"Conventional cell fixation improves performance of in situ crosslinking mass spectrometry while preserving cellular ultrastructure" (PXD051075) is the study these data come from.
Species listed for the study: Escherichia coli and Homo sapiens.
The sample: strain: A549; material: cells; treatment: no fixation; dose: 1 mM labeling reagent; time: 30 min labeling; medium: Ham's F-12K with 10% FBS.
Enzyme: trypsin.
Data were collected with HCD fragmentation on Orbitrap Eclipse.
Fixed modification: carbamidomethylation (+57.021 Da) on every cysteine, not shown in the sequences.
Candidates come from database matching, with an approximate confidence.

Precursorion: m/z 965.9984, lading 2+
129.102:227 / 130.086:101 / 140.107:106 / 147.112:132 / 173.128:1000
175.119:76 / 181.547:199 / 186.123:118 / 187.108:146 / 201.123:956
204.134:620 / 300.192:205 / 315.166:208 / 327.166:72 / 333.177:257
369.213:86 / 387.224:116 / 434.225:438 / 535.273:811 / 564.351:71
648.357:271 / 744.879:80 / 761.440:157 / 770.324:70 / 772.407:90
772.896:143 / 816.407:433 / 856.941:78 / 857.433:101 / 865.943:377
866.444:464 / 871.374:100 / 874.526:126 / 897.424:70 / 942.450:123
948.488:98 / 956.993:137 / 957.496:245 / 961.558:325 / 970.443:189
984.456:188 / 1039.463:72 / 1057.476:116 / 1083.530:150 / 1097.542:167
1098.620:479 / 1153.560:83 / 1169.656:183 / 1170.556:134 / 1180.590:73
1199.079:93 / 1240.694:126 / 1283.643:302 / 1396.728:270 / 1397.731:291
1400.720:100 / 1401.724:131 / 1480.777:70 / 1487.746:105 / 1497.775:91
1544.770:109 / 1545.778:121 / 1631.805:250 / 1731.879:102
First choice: TVVSGSCAAHSLLITTEGK, 99%
Mods: only the fixed ones
Formula: C81H139N23O29S
Calculated mass: 1929.9830 Da
Precursor mass error: -0.4 ppm
Intensity explained: 85%
Bonds covered: 17 of 18
Species: Homo sapiens
Annotation: 129.102 y1-H2O+; 130.086 y1-NH3+; 147.112 y1+; 173.128 a2+; 186.123 y2-H2O+; 187.108 y2-NH3+; 201.123 b2+; 204.134 y2+; 300.192 b3+; 315.166 y3-H2O+; 333.177 y3+; 369.213 b4-H2O+; 387.224 b4+; 434.225 y4+; 535.273 y5+; 648.357 y6+; 761.440 y7+; 772.896 y15++; 816.407 y16++; 856.941 y17-H2O++; 857.433 y17-NH3++; 865.943 y17++; 866.444 y17++ 13C; 874.526 y8+; 942.450 a10+; 956.993 precursor-H2O++; 957.496 precursor-NH3++; 961.558 y9+; 970.443 b10+; 1039.463 b11-H2O+; 1057.476 b11+; 1098.620 y10+; 1169.656 y11+; 1170.556 b12+; 1240.694 y12+; 1283.643 b13+; 1396.728 b14+; 1397.731 b14+ 13C; 1400.720 y13+; 1401.724 y13+ 13C; 1487.746 y14+; 1497.775 b15+; 1544.770 y15+; 1545.778 y15+ 13C; 1631.805 y16+